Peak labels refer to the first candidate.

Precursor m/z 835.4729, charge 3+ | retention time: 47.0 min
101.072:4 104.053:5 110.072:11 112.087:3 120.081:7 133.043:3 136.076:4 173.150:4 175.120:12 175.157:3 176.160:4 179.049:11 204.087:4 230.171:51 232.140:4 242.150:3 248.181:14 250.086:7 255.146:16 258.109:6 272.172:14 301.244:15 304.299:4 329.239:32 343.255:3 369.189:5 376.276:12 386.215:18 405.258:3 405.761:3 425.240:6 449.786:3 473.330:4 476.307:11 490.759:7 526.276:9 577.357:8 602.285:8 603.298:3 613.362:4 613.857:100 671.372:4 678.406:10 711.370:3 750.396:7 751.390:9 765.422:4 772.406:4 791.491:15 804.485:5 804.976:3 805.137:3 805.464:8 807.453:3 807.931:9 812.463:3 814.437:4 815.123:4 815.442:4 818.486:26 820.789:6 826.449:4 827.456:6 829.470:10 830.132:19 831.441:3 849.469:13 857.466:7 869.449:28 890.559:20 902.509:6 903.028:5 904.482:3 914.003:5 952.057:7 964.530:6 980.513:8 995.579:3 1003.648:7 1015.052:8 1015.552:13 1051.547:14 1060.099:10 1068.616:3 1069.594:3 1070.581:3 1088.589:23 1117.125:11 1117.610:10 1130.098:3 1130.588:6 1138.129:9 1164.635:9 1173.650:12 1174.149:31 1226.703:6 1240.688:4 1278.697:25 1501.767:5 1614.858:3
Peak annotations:
m/z 175.120: y1
m/z 272.172: y2
m/z 386.215: y3
m/z 602.285: y5
m/z 772.406: y7
m/z 869.449: y8
m/z 1226.703: y9
m/z 613.857: y9 2+
m/z 671.372: y10 2+
m/z 1501.767: y11
m/z 751.390: y11 2+
m/z 1614.858: y12
m/z 807.931: y12 2+
m/z 857.466: y13 2+
m/z 914.003: y14 2+
m/z 964.530: y15 2+
m/z 1015.052: y16 2+
m/z 1088.589: y17 2+
m/z 329.239: b1
m/z 476.307: b2
m/z 577.357: b3
m/z 678.406: b4
m/z 791.491: b5
m/z 890.559: b6
m/z 1003.648: b7
m/z 1278.697: b9
m/z 818.486: b10 2+
m/z 952.057: b13 2+
m/z 995.579: b14 2+
m/z 1060.099: b15 2+
m/z 1117.125: b16 2+
m/z 255.146: y2-NH3
m/z 369.189: y3-NH3
m/z 301.244: a1
m/z 829.470: p-H2O 3+
m/z 112.087: R-NH3 immonium
m/z 120.081: F immonium
m/z 133.043: C(cam) immonium
m/z 230.171: cleaved tag
m/z 1015.552: y16 2+ isotope
Peptide: [+229.1629]-VFTTLVLC[+57.0215]DK[+229.1629]PAVSENPR
Confidence in the match: 99%
Formula: C106[13C]8H188N26[15N]2O32S; Calculated monoisotopic mass: 2503.3874 Da; Mass error: +3.8 ppm; Backbone bonds with an ion: 16 of 17; Order not shown by the fragments: A12-V13

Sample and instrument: In terms of species, the sample is from Rattus norvegicus. Recorded for this sample: material: adenohypophysis; multiplexed conditions: negative control and GnRH (gonadorelin) treated. Cleaved with trypsin. The spectra come from Q Exactive HF, and fragmentation was by HCD.